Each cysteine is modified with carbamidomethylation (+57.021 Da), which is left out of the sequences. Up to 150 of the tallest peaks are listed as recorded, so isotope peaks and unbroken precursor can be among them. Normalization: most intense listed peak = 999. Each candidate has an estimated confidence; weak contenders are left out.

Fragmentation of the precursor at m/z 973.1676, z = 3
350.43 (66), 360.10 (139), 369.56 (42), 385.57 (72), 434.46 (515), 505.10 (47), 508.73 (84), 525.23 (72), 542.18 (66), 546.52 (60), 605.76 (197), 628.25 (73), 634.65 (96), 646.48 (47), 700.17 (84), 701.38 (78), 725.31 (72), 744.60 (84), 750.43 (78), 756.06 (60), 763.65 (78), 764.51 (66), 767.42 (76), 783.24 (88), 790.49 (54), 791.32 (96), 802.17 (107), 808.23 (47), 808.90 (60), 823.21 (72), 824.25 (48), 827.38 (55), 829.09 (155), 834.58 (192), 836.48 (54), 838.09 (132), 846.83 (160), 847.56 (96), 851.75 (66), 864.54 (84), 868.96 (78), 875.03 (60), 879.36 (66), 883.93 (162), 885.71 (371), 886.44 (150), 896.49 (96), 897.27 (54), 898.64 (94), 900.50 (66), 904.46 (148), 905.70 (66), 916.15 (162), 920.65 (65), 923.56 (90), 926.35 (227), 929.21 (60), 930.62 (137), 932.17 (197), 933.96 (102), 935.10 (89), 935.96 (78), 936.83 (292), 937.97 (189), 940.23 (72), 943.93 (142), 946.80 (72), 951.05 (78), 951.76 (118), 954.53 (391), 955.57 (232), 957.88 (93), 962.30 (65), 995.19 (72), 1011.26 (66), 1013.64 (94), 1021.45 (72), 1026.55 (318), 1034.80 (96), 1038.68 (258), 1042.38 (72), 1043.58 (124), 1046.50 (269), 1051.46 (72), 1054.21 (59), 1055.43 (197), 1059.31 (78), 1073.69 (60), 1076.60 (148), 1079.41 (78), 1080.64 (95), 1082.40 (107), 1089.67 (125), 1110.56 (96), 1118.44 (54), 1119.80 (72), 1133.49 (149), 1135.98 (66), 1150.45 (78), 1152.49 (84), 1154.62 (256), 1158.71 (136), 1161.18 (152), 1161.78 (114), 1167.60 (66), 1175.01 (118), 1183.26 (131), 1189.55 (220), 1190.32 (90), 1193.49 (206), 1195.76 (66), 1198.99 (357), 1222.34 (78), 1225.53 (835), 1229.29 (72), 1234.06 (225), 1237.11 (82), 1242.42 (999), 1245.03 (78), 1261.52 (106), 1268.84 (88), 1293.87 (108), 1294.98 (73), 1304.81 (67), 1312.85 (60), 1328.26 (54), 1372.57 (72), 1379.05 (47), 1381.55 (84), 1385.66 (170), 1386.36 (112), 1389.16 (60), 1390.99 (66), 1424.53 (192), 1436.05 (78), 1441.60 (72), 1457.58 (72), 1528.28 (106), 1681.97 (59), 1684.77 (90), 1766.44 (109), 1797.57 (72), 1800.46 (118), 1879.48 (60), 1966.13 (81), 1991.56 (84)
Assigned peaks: 434.46 y4, 864.54 y8, 783.24 y15^2, 846.83 y16^2, 1161.18 y22^2, 926.35 b8, 1055.43 b9, 1154.62 b10, 1225.53 b11, 1424.53 b13, 827.38 b15^2, 883.93 b16^2, 1198.99 b22^2, 1242.42 b23^2, 1386.36 b26^2, 1021.45 y10-17, 1133.49 y11-18 or b21-18^2
Best hit: (carb)-DLVLLSEIEVAQANDIISSTEISSAEK
Confidence in the match: 0.75
Competing matches: other (0.25)

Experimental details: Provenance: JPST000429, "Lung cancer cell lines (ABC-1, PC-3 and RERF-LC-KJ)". Sample species: Homo sapiens. Sample details: strain: PC-3; material: cells; health: lung adenocarcinoma. Cleaved with trypsin. Acquisition details: instrument LTQ Orbitrap, fragmentation CID. Fragment m/z values are accurate only to about 0.5.